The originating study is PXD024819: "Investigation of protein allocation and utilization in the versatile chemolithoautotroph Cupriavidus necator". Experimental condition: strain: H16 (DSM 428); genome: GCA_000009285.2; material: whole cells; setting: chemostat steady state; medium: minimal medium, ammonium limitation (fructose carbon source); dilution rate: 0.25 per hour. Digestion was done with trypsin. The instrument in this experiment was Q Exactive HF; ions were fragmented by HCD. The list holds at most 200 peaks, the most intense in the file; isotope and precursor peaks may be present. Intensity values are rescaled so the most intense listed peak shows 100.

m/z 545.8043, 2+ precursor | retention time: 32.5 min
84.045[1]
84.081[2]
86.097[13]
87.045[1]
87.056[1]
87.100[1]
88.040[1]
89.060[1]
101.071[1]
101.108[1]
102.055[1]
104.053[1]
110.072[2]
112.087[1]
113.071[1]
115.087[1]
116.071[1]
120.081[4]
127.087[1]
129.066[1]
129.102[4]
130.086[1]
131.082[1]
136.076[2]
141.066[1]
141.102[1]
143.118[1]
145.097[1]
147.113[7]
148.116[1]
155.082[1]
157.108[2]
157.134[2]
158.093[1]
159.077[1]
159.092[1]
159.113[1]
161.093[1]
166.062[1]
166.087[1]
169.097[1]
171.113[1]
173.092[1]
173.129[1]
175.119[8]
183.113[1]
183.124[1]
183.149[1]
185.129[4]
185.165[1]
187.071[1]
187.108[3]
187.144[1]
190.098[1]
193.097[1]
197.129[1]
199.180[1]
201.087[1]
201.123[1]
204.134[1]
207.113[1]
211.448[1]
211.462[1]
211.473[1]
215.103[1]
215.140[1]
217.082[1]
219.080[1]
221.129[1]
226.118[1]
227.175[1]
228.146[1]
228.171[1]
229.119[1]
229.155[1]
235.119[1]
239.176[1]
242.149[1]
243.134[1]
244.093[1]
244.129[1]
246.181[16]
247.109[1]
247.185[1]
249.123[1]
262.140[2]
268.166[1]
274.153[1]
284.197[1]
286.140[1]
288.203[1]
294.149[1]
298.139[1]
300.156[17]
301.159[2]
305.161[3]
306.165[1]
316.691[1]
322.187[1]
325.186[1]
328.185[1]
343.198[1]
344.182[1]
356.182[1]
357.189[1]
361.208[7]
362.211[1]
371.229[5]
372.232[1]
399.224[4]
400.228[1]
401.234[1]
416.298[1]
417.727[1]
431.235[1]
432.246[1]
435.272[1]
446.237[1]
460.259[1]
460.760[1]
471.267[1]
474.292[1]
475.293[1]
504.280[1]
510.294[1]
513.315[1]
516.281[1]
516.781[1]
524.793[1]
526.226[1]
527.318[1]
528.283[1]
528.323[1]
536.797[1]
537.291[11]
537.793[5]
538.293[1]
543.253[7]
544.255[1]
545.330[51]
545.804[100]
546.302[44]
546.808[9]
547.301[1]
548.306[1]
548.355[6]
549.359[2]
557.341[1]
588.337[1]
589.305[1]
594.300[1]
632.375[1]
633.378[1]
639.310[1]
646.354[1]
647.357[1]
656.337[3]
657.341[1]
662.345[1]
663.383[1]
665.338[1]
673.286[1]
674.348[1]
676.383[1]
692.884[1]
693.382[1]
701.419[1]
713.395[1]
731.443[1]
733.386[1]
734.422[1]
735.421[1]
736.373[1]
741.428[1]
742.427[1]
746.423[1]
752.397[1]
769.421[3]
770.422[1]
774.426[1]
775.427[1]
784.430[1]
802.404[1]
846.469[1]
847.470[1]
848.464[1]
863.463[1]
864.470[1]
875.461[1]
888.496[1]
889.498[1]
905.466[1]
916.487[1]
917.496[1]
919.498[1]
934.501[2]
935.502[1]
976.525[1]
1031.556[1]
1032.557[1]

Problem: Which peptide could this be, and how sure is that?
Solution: RAEADLIFR, probability 99%

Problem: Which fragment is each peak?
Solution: 84.05: imm E-H2O | 86.10: imm L/I | 87.10: imm L/I iso1 | 88.04: imm D | 102.06: imm E | 112.09: imm R-NH3 | 120.08: imm F | 157.11: y1-H2O+ | 158.09: y1-NH3+ | 175.12: y1+ | 228.15: b2+ | 300.16: internal-ADL | 301.16: internal-ADL iso1 | 305.16: y2-NH3+ | 306.17: y2-NH3+ iso1 | 322.19: y2+ | 357.19: b3+ | 435.27: y3+ | 526.23: b5-NH3+ | 536.80: prec-H2O++ | 537.29: prec-NH3++ | 537.79: prec-NH3++ iso1 | 538.29: prec-NH3++ iso2 | 543.25: b5+ | 544.26: b5+ iso1 | 545.80: prec++ | 546.30: prec++ iso1 | 546.81: prec++ iso2 | 548.36: y4+ | 549.36: y4+ iso1 | 639.31: b6-NH3+ | 646.35: y5-NH3+ | 656.34: b6+ | 657.34: b6+ iso1 | 663.38: y5+ | 734.42: y6+ | 735.42: y6+ iso1 | 741.43: a7+ | 742.43: a7+ iso1 | 752.40: b7-NH3+ | 769.42: b7+ | 770.42: b7+ iso1 | 863.46: y7+ | 864.47: y7+ iso1 | 888.50: a8+ | 889.50: a8+ iso1 | 916.49: b8+ | 917.50: b8+ iso1 | 934.50: y8+ | 935.50: y8+ iso1